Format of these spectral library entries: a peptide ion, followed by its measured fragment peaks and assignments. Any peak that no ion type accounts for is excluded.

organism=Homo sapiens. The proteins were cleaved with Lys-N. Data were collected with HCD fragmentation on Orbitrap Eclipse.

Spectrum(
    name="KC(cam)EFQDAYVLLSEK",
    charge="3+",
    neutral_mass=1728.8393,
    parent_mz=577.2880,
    mass=[1042.4254, 879.3655, 851.4898, 808.3340, 693.2974, 688.4250, 589.3553, 565.2421, 476.2697, 458.2576, 418.1735, 404.6674, 396.1545, 363.1852, 289.1323, 276.1552, 263.1391, 258.1447, 244.0929, 235.1418, 227.1735, 213.1609, 185.1648, 147.1133, 136.0753, 129.1020, 120.0804],
    intensity=[19, 44, 37, 48, 12, 54, 74, 23, 42, 7, 13, 8, 8, 53, 7, 12, 7, 7, 7, 9, 8, 9, 12, 16, 100, 41, 35],
    ann=["b8+", "b7+", "y7+", "b6+", "b5+", "y6+", "y5+", "b4+", "y4+", "y4-H2O+", "b3+", "b6++", "b6-NH3++", "y3+", "b2+", "y2+", "internal-YV", "y2-H2O+", "internal-QD", "internal-YV-CO", "internal-LL", "internal-VL", "internal-VL-CO", "y1+", "immonium Y", "y1-H2O+", "immonium F"]
)
Match probability: 99%